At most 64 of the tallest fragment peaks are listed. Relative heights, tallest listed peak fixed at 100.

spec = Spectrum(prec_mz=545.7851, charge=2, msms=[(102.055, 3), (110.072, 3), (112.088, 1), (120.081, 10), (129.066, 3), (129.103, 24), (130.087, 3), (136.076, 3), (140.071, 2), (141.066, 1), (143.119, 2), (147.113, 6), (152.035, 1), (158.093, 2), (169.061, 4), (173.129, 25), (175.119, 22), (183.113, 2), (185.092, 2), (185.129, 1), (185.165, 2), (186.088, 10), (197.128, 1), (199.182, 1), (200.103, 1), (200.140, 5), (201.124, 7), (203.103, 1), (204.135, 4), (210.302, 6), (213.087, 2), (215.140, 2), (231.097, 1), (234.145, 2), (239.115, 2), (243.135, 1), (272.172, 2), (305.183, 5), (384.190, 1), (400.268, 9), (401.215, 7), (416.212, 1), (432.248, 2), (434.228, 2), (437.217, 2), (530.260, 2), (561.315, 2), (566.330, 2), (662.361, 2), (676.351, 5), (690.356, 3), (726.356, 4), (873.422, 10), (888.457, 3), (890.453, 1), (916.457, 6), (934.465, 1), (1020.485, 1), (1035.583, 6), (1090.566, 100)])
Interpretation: SLFGREPER - 99%
Modified residues: none
Calculated monoisotopic mass: 1089.5567 Da
Mass error: -1.0 ppm
Backbone bonds with an ion: 4 of 8
Protein: Probable L-serine dehydratase, beta chain (sdaAB, O34635)
Protein's organism: Bacillus subtilis
Precursor neutral mass: 1089.556 Da
Residues whose order the peaks leave open: S1-L2, F3-R5, P7-E8
Ions assigned:
102.055 → imm E
112.088 → imm R-NH3
120.081 → imm F
158.093 → y1-NH3
173.129 → a2
175.119 → y1
183.113 → b2-H2O
201.124 → b2
384.190 → y3-NH3
401.215 → y3
437.217 → y7-NH3 2+
530.260 → y4
561.315 → b5
662.361 → a6
690.356 → b6
726.356 → y6-NH3
873.422 → y7-NH3
888.457 → a8
890.453 → y7
916.457 → b8
1090.566 → prec

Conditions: The sample originates from Bacillus subtilis subsp. subtilis str. 168. Sample conditions: strain: 168. Digestion enzyme: trypsin. Instrument of acquisition: Q Exactive.